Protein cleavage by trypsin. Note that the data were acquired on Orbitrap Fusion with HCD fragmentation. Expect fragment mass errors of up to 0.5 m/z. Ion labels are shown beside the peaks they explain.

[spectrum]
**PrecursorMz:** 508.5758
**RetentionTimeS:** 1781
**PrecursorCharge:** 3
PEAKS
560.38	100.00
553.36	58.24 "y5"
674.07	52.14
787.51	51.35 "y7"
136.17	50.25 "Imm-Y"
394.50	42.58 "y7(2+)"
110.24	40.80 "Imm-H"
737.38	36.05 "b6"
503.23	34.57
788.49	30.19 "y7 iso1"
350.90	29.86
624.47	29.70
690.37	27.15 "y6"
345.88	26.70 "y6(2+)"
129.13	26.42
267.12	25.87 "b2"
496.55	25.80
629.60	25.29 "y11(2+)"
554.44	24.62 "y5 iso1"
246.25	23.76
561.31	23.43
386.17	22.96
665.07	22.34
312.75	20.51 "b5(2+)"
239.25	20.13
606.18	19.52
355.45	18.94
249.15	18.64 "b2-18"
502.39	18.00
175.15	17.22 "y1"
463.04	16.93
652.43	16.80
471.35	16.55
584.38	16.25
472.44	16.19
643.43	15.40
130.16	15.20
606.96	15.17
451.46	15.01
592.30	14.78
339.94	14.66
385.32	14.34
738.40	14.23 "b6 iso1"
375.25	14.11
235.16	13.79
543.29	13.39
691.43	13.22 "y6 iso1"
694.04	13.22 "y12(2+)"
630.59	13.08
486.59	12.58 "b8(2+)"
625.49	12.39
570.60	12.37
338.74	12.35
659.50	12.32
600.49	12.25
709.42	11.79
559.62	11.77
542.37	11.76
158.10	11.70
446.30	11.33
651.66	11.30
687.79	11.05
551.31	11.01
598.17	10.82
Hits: {"HEHYGIPHGFSSR": 0.99}
Theoretical neutral mass: 1522.7066 Da; Cleavages seen: 7 of 12; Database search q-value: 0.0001; Observed mass: 1522.706 Da; Residues the ladder does not order: H3-G5, G9-S12